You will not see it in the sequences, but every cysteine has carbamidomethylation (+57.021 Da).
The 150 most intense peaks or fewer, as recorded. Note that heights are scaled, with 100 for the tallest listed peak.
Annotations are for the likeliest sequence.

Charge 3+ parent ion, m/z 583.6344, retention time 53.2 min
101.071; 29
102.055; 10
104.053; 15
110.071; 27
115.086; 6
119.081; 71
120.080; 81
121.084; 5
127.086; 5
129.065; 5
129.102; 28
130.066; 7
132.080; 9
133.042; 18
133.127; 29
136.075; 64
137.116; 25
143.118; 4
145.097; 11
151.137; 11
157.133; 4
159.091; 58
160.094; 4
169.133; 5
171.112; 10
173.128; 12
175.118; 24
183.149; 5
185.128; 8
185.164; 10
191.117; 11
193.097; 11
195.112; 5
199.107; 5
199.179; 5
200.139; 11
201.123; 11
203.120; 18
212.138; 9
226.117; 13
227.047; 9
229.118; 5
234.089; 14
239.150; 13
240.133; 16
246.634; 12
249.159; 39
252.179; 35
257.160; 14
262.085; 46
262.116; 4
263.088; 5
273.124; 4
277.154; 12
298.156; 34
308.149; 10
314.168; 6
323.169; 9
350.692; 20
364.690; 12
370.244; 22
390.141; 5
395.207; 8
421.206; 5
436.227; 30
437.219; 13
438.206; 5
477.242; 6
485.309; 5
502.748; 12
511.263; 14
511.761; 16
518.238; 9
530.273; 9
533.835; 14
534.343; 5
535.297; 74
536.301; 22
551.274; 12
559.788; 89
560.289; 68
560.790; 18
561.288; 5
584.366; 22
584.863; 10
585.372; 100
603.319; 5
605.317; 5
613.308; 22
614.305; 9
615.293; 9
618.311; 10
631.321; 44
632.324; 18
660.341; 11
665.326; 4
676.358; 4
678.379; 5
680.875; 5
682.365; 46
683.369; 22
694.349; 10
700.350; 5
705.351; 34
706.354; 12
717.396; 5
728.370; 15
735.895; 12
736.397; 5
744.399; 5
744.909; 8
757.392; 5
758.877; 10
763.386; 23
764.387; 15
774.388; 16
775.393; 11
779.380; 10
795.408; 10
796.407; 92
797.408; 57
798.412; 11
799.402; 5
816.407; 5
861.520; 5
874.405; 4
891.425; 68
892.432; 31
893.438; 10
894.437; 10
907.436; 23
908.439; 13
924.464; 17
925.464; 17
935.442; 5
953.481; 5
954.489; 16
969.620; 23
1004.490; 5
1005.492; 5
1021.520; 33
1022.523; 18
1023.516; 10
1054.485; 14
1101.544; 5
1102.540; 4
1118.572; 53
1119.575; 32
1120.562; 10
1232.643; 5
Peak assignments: 175.118 y1+, 436.227 y3+, 535.297 y4+, 682.365 y5+, 796.407 y6+, 924.464 y7+, 1021.520 y8+, 511.263 y8++, 1118.572 y9+, 559.788 y9++, 744.399 y12++, 262.085 b2+, 390.141 b3+, 518.238 b4+, 631.321 b5+, 728.370 b6+, 364.690 b6++, 953.481 b8+, 477.242 b8++, 779.380 y6-NH3+, 907.436 y7-NH3+, 1004.490 y8-NH3+, 502.748 y8-NH3++, 1101.544 y9-NH3+, 551.274 y9-NH3++, 735.895 y12-NH3++, 613.308 b5-H2O+, 705.351 b12-H2O++, 234.089 a2+, 323.169 internal-PPQ, 370.244 internal-QKL, 530.273 internal-CQKL, 101.071 imm. Q, 120.080 imm. F, 133.042 imm. C(cam), 121.084 imm. F M+1, 263.088 b2+ M+1, 511.761 y8++ M+1, 536.301 y4+ M+1, 560.289 y9++ M+1, 560.790 y9++ M+2, 561.288 y9++ M+3, 632.324 b5+ M+1, 683.369 y5+ M+1, 736.397 y12-NH3++ M+1, 797.408 y6+ M+1, 798.412 y6+ M+2, 908.439 y7-NH3+ M+1, 925.464 y7+ M+1, 1005.492 y8-NH3+ M+1, 1022.523 y8+ M+1, 1102.540 y9-NH3+ M+1, 1119.575 y9+ M+1
Top hit: TCQKLPPQNFVNFR
Reliability: 0.99
Calculated monoisotopic mass: 1747.8828 Da
Error: -0.8 ppm
Explained intensity: 48%
Bond coverage: 11 of 13
Organism: Homo sapiens
Observed mass: 1747.881 Da

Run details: The sample originates from Homo sapiens. Sample conditions: extract: whole proteome; method: triplex SILAC (light/medium/heavy), basic reversed-phase fractionation, Q Exactive; silac mix: light lenalidomide 1 uM, medium lenalidomide 10 uM, heavy DMSO; fraction: 13. Cleaved with trypsin. The peptide ions were fragmented by HCD.